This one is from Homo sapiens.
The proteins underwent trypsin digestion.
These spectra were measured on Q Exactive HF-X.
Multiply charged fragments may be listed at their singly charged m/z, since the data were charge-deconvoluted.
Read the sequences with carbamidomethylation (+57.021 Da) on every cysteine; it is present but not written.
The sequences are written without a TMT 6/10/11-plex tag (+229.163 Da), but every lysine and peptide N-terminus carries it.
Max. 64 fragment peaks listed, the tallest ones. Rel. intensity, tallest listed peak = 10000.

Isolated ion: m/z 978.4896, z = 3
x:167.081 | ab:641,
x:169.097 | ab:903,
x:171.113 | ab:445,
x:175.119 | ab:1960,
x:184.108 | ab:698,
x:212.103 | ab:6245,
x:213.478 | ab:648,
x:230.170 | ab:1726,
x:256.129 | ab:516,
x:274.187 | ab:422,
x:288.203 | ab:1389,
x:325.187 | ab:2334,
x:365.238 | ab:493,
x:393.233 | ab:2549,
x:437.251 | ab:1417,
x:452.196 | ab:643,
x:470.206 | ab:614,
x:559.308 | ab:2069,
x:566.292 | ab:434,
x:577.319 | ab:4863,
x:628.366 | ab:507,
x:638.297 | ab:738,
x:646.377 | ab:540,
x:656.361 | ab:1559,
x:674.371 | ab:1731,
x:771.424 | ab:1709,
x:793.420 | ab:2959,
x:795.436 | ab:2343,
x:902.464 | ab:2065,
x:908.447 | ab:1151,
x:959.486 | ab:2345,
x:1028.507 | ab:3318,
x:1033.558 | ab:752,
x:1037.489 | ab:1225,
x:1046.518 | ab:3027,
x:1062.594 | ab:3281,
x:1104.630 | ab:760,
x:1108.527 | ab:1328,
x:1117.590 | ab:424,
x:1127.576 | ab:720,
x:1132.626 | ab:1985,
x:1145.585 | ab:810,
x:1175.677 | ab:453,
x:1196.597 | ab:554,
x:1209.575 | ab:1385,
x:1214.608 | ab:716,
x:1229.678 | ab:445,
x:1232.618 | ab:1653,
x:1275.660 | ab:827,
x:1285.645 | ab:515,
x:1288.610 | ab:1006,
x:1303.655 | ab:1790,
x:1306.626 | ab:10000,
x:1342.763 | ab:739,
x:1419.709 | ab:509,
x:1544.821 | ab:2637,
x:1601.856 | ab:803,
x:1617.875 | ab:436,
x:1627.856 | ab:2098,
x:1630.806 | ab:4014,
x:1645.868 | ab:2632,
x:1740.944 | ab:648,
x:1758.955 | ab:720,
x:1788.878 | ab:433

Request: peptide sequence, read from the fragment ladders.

At charge 3+, a precursor m/z of 978.4896 gives a neutral mass of 2932.447 Da.

y ions, from the C-terminus, starting at water plus a proton (19.018):
y1 175.119: +156.101 = R
y2 274.187: +99.068 = V
y3 437.251: +163.064 = Y
y4 566.292: +129.041 = E
y6 793.420: +227.128 = tentatively A + R, or L/I + N, or Q + V, order unknown
y7 908.447: +115.027 = D
y8 1037.489: +129.042 = E
y9 1108.527: +71.038 = A
y10 1209.575: +101.048 = T
y11 1306.626: +97.051 = P
y12 1419.709: +113.083 = L/I
y14 1630.806: +211.097 = tentatively N + P, order unknown
y16 1788.878: +158.072 = tentatively A + S, or G + T, order unknown
Taking the last y ion from MH+ leaves 1144.58 = a gap, left open

The b-ion series, read from the N-terminus, with a start of 1.007 (one proton):
b1 393.233: +392.226 = Y with the terminal +229.16
b3 577.319: +184.086 = tentatively P + S, order unknown
b4 674.371: +97.052 = P
b5 771.424: +97.053 = P
b6 902.464: +131.040 = M
b7 959.486: +57.022 = G
b8 1046.518: +87.032 = S
b9 1145.585: +99.067 = V
b10 1232.618: +87.033 = S
b11 1303.655: +71.037 = A

From these steps alone: Y<gap 184.086>PPMGSVSA<gap 211.097>LPTAED<gap 227.128>EYVR. Leu and Ile weigh the same, so both are written L.

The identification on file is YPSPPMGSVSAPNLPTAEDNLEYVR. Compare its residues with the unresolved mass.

PS accounts for the 184.086 gap (calc. 184.085).
PN accounts for the 211.097 gap (calc. 211.096).
NL accounts for the 227.128 gap (calc. 227.127).
The whole peptide comes to 2932.448 Da, against 2932.447 measured.

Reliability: almost certain, 99%
Peaks accounted for:
y1+ +R 175.119
y2+ +V 274.187
y3+ +Y 437.251
y4+ +E 566.292
y6+ +NL 793.420
y7+ +D 908.447
y8+ +E 1037.489
y9+ +A 1108.527
y10+ +T 1209.575
y11+ +P 1306.626
y12+ +L 1419.709
y14+ +PN 1630.806
y16+ +SA 1788.878
b1+ +Y 393.233
b3+ +PS 577.319
b4+ +P 674.371
b5+ +P 771.424
b6+ +M 902.464
b7+ +G 959.486
b8+ +S 1046.518
b9+ +V 1145.585
b10+ +S 1232.618
b11+ +A 1303.655
y11-H2O+ 1288.610
b3-H2O+ 559.308
b4-H2O+ 656.361
b8-H2O+ 1028.507
b9-H2O+ 1127.576
b10-H2O+ 1214.608
b11-H2O+ 1285.645
a1+ 365.238
a4+ 646.377
a9+ 1117.590
a11+ 1275.660
internal-AP 169.097
internal-PN-CO 184.108
internal-PN 212.103
internal-SAP 256.129
internal-PNL 325.187
internal-PPMGS 470.206
whole tag 230.170